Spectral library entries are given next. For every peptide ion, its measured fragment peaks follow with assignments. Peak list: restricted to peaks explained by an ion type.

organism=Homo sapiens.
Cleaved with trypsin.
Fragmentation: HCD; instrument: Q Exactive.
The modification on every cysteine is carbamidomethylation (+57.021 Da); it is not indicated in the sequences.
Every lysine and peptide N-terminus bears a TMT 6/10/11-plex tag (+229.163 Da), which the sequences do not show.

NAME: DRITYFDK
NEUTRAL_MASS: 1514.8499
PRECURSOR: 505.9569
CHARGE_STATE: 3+
| Peak m/z | relative abundance | annotation |
| :--- | :--- | :--- |
| 230.17 | 1.000 | whole tag |
| 376.28 | 0.955 | y1 |
| 136.08 | 0.517 | immonium Y |
| 491.30 | 0.486 | y2 |
| 638.37 | 0.441 | y3 |
| 120.08 | 0.375 | immonium F |
| 570.80 | 0.355 | b7^2 |
| 484.27 | 0.292 | b2-NH3 |
| 698.40 | 0.273 | b4-NH3 |
| 597.35 | 0.266 | b3-NH3 |
| 251.15 | 0.199 | b2^2 |
| 801.44 | 0.171 | y4 |
| 345.20 | 0.155 | b1 |
| 499.29 | 0.105 | y6-H2O^2 |
| 861.46 | 0.092 | b5-NH3 |
| 902.48 | 0.086 | y5 |
| 586.34 | 0.085 | y7^2 |
| 349.70 | 0.049 | b4-NH3^2 |
| 1140.58 | 0.041 | b7 |
| 439.75 | 0.036 | b5^2 |
| 319.69 | 0.035 | y3^2 |
| 501.29 | 0.034 | b2 |
| 1015.55 | 0.034 | y6 |
Confidence: 0.99

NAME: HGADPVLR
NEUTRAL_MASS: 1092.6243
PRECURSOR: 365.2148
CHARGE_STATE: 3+
| Peak m/z | relative abundance | annotation |
| :--- | :--- | :--- |
| 184.12 | 1.000 | b1^2 |
| 175.12 | 0.855 | y1 |
| 484.32 | 0.634 | y4 |
| 230.17 | 0.513 | whole tag |
| 212.63 | 0.403 | b2^2 |
| 424.25 | 0.336 | b2 |
| 387.27 | 0.312 | y3 |
| 288.20 | 0.293 | y2 |
| 169.13 | 0.237 | int. PV-CO |
| 305.66 | 0.229 | b4^2 |
| 610.31 | 0.206 | b4 |
| 367.23 | 0.199 | b1 |
| 271.18 | 0.177 | y2-NH3 |
| 158.09 | 0.174 | y1-NH3 |
| 234.15 | 0.166 | y4-NH3^2 |
| 242.67 | 0.147 | y4^2 |
| 248.15 | 0.139 | b3^2 |
| 467.30 | 0.131 | a3 |
| 197.13 | 0.116 | int. PV |
| 495.29 | 0.114 | b3 |
| 339.23 | 0.114 | a1 |
| 185.16 | 0.045 | int. VL-CO |
| 370.24 | 0.036 | y3-NH3 |
| 213.16 | 0.033 | int. VL |
Confidence: 0.99

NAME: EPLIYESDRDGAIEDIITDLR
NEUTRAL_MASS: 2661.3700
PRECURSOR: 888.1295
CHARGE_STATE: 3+
| Peak m/z | relative abundance | annotation |
| :--- | :--- | :--- |
| 288.20 | 1.000 | y2 |
| 359.21 | 0.344 | b1 |
| 331.22 | 0.242 | a1 |
| 230.17 | 0.237 | whole tag |
| 966.97 | 0.234 | b15^2 |
| 175.12 | 0.205 | y1 |
| 682.43 | 0.130 | b4 |
| 730.45 | 0.128 | y6 |
| 569.35 | 0.115 | b3 |
| 1188.10 | 0.114 | b19^2 |
| 1152.59 | 0.101 | y20^2 |
| 271.18 | 0.073 | y2-NH3 |
| 211.14 | 0.066 | int. PL |
| 743.90 | 0.064 | y13^2 |
| 1215.66 | 0.060 | y11 |
| 724.37 | 0.051 | b10^2 |
| 845.49 | 0.050 | b5 |
| 183.15 | 0.049 | int. PL-CO |
| 136.08 | 0.045 | immonium Y |
| 158.09 | 0.039 | y1-NH3 |
| 844.93 | 0.036 | b13^2 |
| 909.46 | 0.036 | b14^2 |
| 788.39 | 0.035 | b12^2 |
| 456.27 | 0.032 | b2 |
| 1330.69 | 0.032 | y12 |
| 541.35 | 0.030 | a3 |
| 654.44 | 0.030 | a4 |
| 1176.60 | 0.030 | b8 |
| 324.23 | 0.026 | int. PLI |
| 504.28 | 0.023 | y4 |
| 617.36 | 0.022 | y5 |
| 358.16 | 0.021 | int. IED |
| 403.23 | 0.020 | y3 |
| 882.46 | 0.019 | precursor-NH3^3 |
Confidence: 0.99

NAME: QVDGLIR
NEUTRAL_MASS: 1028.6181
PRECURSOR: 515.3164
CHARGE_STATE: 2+
| Peak m/z | relative abundance | annotation |
| :--- | :--- | :--- |
| 458.31 | 1.000 | y4 |
| 175.12 | 0.528 | y1 |
| 629.35 | 0.522 | b4 |
| 742.43 | 0.483 | b5 |
| 572.32 | 0.475 | b3 |
| 230.17 | 0.431 | whole tag |
| 358.23 | 0.330 | b1 |
| 714.43 | 0.309 | a5 |
| 271.18 | 0.180 | y2-NH3 |
| 158.09 | 0.146 | y1-NH3 |
| 457.30 | 0.058 | b2 |
| 672.41 | 0.045 | y6 |
| 429.30 | 0.042 | a2 |
| 441.28 | 0.038 | y4-NH3 |
| 330.23 | 0.034 | a1 |
| 272.12 | 0.031 | int. VDG |
Confidence: 0.95